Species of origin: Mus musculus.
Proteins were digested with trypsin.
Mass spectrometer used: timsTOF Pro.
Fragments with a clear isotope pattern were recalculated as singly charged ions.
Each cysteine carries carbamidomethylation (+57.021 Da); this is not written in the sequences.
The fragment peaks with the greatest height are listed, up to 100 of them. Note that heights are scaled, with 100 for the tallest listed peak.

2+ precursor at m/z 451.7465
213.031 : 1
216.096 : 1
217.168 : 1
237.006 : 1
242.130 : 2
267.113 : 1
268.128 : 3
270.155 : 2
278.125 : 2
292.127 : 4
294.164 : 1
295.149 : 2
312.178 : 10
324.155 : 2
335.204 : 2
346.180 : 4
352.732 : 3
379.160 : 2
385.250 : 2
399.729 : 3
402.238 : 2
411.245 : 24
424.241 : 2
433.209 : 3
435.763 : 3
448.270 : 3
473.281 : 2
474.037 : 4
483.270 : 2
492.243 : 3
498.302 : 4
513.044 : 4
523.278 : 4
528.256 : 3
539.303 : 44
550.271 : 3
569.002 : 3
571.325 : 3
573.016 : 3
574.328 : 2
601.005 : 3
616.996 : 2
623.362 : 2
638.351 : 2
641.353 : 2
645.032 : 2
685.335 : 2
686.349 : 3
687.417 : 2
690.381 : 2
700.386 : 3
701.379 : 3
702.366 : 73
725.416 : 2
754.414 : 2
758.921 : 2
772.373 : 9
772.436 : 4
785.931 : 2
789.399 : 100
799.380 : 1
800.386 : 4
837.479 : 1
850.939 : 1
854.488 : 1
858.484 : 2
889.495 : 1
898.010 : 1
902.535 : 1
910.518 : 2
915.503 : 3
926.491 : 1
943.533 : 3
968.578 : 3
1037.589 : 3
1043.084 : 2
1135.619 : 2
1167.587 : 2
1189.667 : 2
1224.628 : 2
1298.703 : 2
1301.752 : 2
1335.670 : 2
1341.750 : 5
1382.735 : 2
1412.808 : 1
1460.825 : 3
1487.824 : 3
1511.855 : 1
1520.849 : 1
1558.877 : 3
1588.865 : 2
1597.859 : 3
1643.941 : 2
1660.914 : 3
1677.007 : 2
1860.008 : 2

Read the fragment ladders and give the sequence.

At charge 2+, a precursor m/z of 451.7465 gives a neutral mass of 901.478 Da.

y series, reading in from the C-terminus, initial value water plus a proton (19.018):
y2 312.178: +293.160 = a gap that fits H + R (order open)
y3 411.245: +99.067 = V
y4 539.303: +128.058 = Q
y5 702.366: +163.063 = Y
y6 789.399: +87.033 = S
MH+ - last y ion: 113.09 = L/I

Partial sequence: LSYQV<293.160>. Any L could be I.

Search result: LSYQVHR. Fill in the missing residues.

293.160 = HR (calculated 293.160)
Calculated mass 901.477 Da; observed 901.478 Da.

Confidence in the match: 99%
Peak identities:
- y2+, 312.178
- y3+, 411.245
- y4+, 539.303
- y4++, 270.155
- y5+, 702.366
- y6+, 789.399
- b4+, 492.243
- y2-NH3+, 295.149
- y5-NH3+, 685.335
- y6-NH3+, 772.373
- int YQ, 292.127
- int SYQ, 379.160
- int YQVH, 528.256